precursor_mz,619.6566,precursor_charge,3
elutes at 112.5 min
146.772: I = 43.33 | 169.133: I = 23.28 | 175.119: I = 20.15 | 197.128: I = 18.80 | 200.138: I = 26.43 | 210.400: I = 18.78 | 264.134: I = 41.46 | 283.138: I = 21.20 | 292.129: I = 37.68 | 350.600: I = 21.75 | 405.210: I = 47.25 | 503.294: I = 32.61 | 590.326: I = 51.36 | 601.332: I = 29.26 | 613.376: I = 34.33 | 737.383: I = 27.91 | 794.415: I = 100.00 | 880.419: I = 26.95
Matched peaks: 169.133: PV-CO internal, 175.119: y1+, 197.128: PV internal, 264.134: a2+, 292.129: b2+, 405.210: b3+, 503.294: y4+, 590.326: y5+, 601.332: b5+, 737.383: y6+, 794.415: y7+
ID: (+57.02)-AYLPVVESFGFSSQLR 0.75

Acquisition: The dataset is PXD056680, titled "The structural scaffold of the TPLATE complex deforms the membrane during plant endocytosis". This sample is of Arabidopsis thaliana origin. Digested with trypsin.